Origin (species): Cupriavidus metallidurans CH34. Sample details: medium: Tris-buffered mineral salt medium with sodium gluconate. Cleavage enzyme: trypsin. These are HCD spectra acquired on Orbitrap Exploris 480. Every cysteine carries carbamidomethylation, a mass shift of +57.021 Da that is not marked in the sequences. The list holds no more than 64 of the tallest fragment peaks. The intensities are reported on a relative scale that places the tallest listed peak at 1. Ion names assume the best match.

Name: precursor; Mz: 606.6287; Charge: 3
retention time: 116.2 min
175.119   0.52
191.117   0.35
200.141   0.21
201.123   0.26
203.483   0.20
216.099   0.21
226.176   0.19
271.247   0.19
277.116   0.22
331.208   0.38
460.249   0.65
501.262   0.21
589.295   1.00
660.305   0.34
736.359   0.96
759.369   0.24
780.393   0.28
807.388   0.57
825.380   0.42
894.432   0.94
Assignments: 175.119 -> y1, 331.208 -> y3, 460.249 -> y4, 589.295 -> y5, 736.359 -> y6, 807.388 -> y7, 894.432 -> y8, 200.141 -> b2, 825.380 -> b7, 660.305 -> b6-H2O, 277.116 -> internal-FE
Proposed peptide: AKDFDTFVSAFEEVGR
Confidence: 0.99
Mods: none; Theoretical neutral mass: 1816.8632 Da; Precursor mass error: +0.6 ppm; Intensity explained: 74%; Protein: Single-stranded-DNA-specific exonuclease RecJ (recJ, Q1LPK2); Location: 437-452; Residues the ladder does not order: A1-K2, D3-F7, V14-G15